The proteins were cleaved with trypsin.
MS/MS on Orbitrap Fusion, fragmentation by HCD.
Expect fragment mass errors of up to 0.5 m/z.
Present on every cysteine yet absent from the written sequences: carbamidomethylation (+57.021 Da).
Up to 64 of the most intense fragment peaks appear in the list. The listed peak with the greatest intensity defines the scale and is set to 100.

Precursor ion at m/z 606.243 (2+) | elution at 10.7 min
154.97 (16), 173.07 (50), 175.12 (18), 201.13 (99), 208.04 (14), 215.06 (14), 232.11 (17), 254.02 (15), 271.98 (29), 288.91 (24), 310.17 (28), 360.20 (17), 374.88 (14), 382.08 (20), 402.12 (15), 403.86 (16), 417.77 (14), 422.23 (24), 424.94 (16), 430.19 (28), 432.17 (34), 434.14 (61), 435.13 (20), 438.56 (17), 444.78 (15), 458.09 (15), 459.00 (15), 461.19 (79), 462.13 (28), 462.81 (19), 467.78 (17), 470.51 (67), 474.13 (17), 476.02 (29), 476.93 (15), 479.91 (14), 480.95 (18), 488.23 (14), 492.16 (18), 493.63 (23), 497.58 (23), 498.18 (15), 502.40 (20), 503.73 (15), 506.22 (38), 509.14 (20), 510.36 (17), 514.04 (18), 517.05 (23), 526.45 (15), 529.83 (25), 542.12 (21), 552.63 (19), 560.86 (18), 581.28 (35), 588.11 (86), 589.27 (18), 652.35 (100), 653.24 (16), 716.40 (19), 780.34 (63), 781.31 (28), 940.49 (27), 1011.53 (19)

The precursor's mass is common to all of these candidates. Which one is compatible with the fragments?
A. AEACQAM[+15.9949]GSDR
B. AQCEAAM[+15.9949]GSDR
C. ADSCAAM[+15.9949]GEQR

AEACQAM[+15.9949]GSDR, candidate A. b and y ions that find a matching peak: 12 for A, 6 for B and 4 for C.

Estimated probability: 99%
Explained peaks: 173.07 = a2, 175.12 = y1, 201.13 = b2, 360.20 = y3-NH3, 432.17 = b4, 434.14 = y4, 435.13 = y4 isotope, 470.51 = y8++, 506.22 = y9++, 581.28 = y5, 652.35 = y6, 653.24 = y6 isotope, 780.34 = y7, 781.31 = y7 isotope, 940.49 = y8, 1011.53 = y9